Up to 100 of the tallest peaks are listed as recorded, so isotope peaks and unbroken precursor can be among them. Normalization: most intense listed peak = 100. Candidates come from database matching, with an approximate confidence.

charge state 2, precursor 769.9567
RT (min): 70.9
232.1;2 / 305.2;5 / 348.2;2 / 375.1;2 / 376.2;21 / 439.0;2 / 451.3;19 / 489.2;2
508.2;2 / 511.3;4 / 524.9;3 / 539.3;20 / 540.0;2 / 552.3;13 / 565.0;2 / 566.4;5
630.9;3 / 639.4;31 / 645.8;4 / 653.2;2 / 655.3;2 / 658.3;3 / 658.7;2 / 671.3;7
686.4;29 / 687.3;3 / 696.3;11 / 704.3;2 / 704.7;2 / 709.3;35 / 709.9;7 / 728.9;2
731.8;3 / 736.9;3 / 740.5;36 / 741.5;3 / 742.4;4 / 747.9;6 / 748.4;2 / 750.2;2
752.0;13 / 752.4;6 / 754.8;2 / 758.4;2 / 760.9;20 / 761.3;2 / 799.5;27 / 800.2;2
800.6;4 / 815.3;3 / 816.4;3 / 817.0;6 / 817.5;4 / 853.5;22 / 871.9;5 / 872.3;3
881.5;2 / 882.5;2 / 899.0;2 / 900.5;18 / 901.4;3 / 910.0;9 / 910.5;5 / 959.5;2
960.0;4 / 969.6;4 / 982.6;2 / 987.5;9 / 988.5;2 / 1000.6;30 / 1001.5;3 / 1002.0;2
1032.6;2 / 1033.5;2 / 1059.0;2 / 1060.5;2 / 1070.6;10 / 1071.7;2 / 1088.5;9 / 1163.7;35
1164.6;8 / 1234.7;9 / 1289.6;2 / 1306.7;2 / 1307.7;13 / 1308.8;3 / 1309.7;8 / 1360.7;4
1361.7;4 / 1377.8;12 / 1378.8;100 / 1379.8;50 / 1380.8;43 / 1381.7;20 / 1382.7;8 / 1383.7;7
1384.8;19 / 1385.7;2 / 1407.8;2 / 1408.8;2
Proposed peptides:
  [+304.2071]-AYFLTSTK[+304.2071], 99%
Bond coverage: 7 of 7
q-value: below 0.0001
Organism: Streptomyces formicae
Residues the ladder does not order: none
Annotated peaks:
  740.5 y4+
  1163.7 y7+
  639.4 y3+
  1000.6 y6+
  686.4 b3+
  799.5 b4+
  853.5 y5+
  376.2 b1+
  539.3 b2+
  760.9 precursor-H2O++
  451.3 y1+
  900.5 b5+
  552.3 y2+
  1070.6 b7-H2O+
  1088.5 b7+
  987.5 b6+
  1164.6 y7+ iso1
  511.3 a2+
  969.6 b6-H2O+
  687.3 b3+ iso1
  1001.5 y6+ iso1
  741.5 y4+ iso1
  901.4 b5+ iso1
  658.3 a3+
  348.2 a1+
  1071.7 b7-H2O+ iso1
  982.6 y6-H2O+
  988.5 b6+ iso1

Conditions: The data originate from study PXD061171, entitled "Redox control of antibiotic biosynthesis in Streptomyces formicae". Sample organism: Streptomyces formicae. The sample: material: whole-cell biomass; medium: SFM agar; time: 5 days growth. The protein sample was treated with trypsin for digestion. Mass spectrometer: Orbitrap Eclipse. Fragmentation method: CID. Fragment tolerance: 0.5 m/z.